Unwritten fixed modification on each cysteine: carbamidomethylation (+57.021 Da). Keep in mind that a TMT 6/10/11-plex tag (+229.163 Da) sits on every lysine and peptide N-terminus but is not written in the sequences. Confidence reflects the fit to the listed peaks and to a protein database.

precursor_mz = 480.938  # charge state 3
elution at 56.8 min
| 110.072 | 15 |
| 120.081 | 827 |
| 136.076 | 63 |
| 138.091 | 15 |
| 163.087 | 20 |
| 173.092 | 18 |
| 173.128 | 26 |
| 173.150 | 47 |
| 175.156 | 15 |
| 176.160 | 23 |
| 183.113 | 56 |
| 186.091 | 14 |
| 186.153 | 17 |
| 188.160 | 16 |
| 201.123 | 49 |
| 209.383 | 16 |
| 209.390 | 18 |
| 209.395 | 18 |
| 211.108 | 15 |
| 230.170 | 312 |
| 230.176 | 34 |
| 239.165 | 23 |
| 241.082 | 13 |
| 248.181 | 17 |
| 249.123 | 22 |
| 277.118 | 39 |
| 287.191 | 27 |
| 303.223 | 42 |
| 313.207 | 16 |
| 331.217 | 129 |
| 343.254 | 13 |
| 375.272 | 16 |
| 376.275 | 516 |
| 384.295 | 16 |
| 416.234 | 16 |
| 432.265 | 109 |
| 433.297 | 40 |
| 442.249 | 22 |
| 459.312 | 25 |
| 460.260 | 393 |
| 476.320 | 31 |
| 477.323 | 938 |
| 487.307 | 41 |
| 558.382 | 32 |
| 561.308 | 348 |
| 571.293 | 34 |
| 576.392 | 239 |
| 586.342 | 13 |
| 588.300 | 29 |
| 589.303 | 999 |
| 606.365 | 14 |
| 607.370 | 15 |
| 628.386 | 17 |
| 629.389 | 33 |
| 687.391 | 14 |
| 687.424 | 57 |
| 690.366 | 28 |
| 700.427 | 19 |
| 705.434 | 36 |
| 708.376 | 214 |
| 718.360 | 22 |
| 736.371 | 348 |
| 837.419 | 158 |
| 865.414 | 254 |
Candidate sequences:
* TEEFEVTK - 99%
Intensity explained: 89%; Bonds covered: 7 of 7; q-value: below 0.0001; From protein: Myeloid-derived growth factor (MYDGF, Q969H8); Measured neutral mass: 1439.792 Da
Assigned peaks:
589.303: b3
477.323: y2
120.081: Imm-F
376.275: y1
460.260: b2
561.308: a3
736.371: b4
230.170: cleaved tag
865.414: b5
576.392: y3
708.376: a4
837.419: a5
331.217: b1
432.265: a2
687.424: y4-H2O
183.113: int(VT-H2O)
201.123: int(VT)
303.223: a1
277.118: int(EF)
705.434: y4
571.293: b3-H2O
558.382: y3-H2O
173.128: int(VT-CO)
459.312: y2-H2O
239.165: y2++
718.360: b4-H2O
442.249: b2-H2O
249.123: int(EF-CO)

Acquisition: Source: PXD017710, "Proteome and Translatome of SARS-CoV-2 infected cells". Organism(s): Homo sapiens. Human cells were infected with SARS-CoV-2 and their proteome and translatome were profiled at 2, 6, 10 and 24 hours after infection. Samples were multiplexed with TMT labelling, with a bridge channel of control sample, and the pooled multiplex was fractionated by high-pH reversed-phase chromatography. Recorded for this sample: run type: fraction series; material: cells; fraction: 2. The digest was prepared with trypsin. Measured on Q Exactive HF (HCD).